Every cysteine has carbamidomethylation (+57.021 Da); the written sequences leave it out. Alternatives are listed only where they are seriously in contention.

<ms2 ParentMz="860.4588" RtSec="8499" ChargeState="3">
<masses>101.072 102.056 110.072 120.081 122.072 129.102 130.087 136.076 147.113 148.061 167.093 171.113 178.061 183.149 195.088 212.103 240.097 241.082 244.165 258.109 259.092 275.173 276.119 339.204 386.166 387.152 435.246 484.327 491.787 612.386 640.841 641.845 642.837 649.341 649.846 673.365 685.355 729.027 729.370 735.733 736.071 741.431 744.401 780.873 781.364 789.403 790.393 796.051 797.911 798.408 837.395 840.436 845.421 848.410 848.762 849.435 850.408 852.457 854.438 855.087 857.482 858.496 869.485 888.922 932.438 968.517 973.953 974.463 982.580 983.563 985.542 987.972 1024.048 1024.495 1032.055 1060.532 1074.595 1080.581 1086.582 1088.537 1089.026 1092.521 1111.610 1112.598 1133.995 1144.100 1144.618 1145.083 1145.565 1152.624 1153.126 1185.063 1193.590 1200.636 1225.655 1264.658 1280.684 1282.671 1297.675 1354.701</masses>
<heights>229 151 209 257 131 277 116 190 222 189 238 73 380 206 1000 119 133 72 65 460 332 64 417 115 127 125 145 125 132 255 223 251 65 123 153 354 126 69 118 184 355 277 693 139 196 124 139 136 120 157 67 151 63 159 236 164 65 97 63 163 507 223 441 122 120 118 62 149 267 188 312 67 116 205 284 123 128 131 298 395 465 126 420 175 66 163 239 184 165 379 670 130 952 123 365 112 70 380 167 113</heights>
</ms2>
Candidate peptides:
#1 IRTLQEQLENGPNTQLARLQQE | near certain, 99%
Mods: none | Precursor error: +3.2 ppm | Intensity explained: 50% | Backbone bonds with an ion: 17 of 21 | From protein: Ribosome-binding protein 1 (RRBP1, Q9P2E9) | Position in protein: 780-801 | Protein's organism: Homo sapiens | Neutral mass: 2578.355 Da | Order taken from the database: I1-L4, L19-Q20
Explained peaks: 148.061 [y1] | 276.119 [y2] | 673.365 [y5] | 744.401 [y6] | 857.482 [y7] | 985.542 [y8] | 1086.582 [y9] | 1200.636 [y10] | 1297.675 [y11] | 649.341 [y11(2+)] | 1354.701 [y12] | 484.327 [b4] | 612.386 [b5] | 741.431 [b6] | 869.485 [b7] | 435.246 [b7(2+)] | 982.580 [b8] | 491.787 [b8(2+)] | 1111.610 [b9] | 1225.655 [b10] | 1282.671 [b11] | 641.845 [b11(2+)] | 797.911 [b14(2+)] | 1032.055 [b18(2+)] | 1152.624 [b20(2+)] | 258.109 [y2-H2O] | 259.092 [y2-NH3] | 386.166 [y3-H2O] | 387.152 [y3-NH3] | 968.517 [y8-NH3] | 1280.684 [y11-NH3] | 640.841 [y11-NH3(2+)] | 790.393 [y14-H2O(2+)] | 852.457 [b7-NH3] | 1264.658 [b11-H2O] | 789.403 [b14-NH3(2+)] | 1144.100 [b20-NH3(2+)] | 854.438 [prec-H2O(3+)] | 212.103 [internal-PN] | 101.072 [imm. Q] | 102.056 [imm. E] | 649.846 [y11(2+) M+1] | 798.408 [b14(2+) M+1] | 1153.126 [b20(2+) M+1]

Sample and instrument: The sample under study is from Homo sapiens. The sample: method: Q Exactive, LC-MS/MS. Fragmented by HCD.